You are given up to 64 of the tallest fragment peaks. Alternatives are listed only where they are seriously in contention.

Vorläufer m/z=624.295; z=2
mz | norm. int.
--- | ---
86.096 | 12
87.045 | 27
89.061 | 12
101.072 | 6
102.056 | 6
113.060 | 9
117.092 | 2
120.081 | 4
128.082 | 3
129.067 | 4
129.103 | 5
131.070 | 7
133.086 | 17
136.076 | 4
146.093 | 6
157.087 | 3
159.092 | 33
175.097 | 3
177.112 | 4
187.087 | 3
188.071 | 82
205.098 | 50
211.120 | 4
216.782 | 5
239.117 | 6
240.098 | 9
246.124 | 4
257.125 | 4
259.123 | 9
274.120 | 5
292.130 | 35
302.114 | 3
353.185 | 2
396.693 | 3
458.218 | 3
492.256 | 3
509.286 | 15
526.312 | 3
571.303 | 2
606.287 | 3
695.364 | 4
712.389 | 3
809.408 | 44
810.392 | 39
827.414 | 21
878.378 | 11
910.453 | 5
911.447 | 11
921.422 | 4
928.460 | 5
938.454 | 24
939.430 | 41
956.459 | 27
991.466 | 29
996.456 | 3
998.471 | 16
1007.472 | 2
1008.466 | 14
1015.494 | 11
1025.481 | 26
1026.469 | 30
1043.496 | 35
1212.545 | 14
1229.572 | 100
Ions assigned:
ion	m/z
y1	205.098
y2	292.130
y6	878.378
y7	991.466
b2	257.125
b4	526.312
b5	712.389
b6	827.414
b7	956.459
b8	1043.496
y1-18	187.087
y2-18	274.120
b2-18	239.117
b2-17	240.098
b3-17	353.185
b4-17	509.286
b5-17	695.364
b6-18	809.408
b6-17	810.392
b7-18	938.454
b7-17	939.430
b8-18	1025.481
b8-17	1026.469
a1	101.072
a7	928.460
a8	1015.494
int. WD	302.114
int. RWD	458.218
int. LRWD	571.303
immonium L/I	86.096
immonium E	102.056
immonium W	159.092
Plausible peptides:
1) QQLRWDESW 99%
PTMs: none
Molecular formula: C56H78N16O17
Share of listed intensity explained: 58%
Bond coverage: 7 of 8
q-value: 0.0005
From protein: Chitobiosyldiphosphodolichol beta-mannosyltransferase (ALG1, Q9BT22)
Position in protein: 445-453
Protein's organism: Homo sapiens

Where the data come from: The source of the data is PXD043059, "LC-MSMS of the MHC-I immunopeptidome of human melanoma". Sample from Homo sapiens. Conditions of this sample: extract: MHC class I immunoprecipitated peptides. The peptides were analyzed without enzymatic digestion. Acquisition was done on orbitrap.